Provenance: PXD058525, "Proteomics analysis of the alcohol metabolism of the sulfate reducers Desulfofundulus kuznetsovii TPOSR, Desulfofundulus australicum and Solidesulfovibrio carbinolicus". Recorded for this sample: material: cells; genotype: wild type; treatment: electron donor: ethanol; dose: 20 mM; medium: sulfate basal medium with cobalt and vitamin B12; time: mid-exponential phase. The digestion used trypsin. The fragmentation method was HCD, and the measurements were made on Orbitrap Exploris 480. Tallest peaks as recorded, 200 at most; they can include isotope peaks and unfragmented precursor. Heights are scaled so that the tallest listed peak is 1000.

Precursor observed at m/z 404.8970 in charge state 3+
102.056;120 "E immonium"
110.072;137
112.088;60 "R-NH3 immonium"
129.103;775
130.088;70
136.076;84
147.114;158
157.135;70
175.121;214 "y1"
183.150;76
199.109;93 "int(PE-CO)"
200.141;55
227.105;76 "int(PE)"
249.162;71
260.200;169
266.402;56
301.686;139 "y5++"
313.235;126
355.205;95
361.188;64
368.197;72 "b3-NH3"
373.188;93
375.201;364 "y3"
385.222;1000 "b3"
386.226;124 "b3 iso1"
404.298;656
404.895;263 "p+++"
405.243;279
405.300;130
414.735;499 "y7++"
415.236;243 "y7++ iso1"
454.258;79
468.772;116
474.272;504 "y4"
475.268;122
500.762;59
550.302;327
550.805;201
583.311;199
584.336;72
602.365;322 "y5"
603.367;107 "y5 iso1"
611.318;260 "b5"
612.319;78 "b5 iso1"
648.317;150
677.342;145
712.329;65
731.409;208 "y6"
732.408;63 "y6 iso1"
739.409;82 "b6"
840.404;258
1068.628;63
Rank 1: RLDPEKVAER
Certainty: firm, 99%
Monoisotopic mass: 1211.6622 Da
Error: +5.7 ppm
Share of listed intensity explained: 49%
From protein: glutamate synthase (NADPH) (C3Y92_19825, A0A4P6HRP5)
Order not fixed by the main ion series: R1-D3, A8-E9